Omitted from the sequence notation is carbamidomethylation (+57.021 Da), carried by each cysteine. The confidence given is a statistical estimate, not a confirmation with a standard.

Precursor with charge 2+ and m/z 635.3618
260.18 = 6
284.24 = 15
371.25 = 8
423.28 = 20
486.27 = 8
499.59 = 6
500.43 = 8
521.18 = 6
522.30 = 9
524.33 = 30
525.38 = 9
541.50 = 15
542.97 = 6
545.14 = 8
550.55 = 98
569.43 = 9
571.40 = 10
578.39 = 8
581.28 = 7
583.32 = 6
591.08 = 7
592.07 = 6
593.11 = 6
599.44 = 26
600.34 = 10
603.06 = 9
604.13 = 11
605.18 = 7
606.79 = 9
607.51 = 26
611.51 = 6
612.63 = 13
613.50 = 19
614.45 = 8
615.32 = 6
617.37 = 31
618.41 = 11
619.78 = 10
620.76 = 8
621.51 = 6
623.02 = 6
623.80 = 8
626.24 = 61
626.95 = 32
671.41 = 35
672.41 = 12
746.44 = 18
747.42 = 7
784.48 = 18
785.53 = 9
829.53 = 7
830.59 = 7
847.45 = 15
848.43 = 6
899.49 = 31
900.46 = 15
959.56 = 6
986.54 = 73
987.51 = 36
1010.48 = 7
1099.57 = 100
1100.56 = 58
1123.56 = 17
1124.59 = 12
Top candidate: KELDLFTYLK (confidence 0.99)
Elemental formula: C61H96N12O17 | Precursor mass error: +5.8 ppm | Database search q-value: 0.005 | Precursor neutral mass: 1268.709 Da
Marked peaks: 260.18 (y2), 371.25 (b3), 423.28 (y3), 486.27 (b4), 524.33 (y4), 525.38 (y4 M+1), 571.40 (y9^2+ or a5), 581.28 (b5-18), 599.44 (b5), 600.34 (b5 M+1), 626.24 (prec-18^2+), 671.41 (y5), 672.41 (y5 M+1), 746.44 (b6), 747.42 (b6 M+1), 784.48 (y6), 785.53 (y6 M+1), 829.53 (b7-18), 830.59 (b7-17), 847.45 (b7), 848.43 (b7 M+1), 899.49 (y7), 900.46 (y7 M+1), 1010.48 (b8), 1123.56 (b9)

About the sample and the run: Experimental condition: run type: standard; material: synthetic tryptic peptide pool. Instrument = Orbitrap Fusion ETD; fragmentation = CID. The fragment scans are low resolution (about ±0.5 m/z). Material: synthetic peptides.